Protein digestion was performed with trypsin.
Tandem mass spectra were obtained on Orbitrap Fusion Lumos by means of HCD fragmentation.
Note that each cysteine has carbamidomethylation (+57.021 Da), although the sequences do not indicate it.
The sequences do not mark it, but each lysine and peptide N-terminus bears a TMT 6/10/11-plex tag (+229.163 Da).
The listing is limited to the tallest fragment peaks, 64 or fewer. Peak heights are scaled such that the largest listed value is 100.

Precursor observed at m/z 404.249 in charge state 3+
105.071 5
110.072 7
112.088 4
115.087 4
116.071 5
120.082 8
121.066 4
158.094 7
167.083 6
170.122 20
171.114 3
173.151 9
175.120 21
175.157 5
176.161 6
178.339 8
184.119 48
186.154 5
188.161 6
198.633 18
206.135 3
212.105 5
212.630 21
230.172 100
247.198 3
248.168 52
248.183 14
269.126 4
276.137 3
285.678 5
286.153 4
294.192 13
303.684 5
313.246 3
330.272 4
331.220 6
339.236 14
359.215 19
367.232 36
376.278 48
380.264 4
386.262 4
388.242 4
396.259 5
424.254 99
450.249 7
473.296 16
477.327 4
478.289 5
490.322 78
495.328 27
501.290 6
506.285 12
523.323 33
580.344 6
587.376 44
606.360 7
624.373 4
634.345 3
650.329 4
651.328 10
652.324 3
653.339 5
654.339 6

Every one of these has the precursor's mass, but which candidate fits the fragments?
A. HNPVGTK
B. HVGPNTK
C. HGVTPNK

C, that is, HGVTPNK.

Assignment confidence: very likely
Peak labels: 110.072 imm. H; 184.119 b1^2; 212.105 internal-PN; 212.630 b2^2; 230.172 whole tag; 285.678 y3-NH3^2; 294.192 y3^2; 303.684 b4-H2O^2; 339.236 a1; 367.232 b1; 376.278 y1; 396.259 a2; 424.254 b2; 473.296 y2-NH3; 490.322 y2; 495.328 a3; 523.323 b3; 587.376 y3; 606.360 b4-H2O; 624.373 b4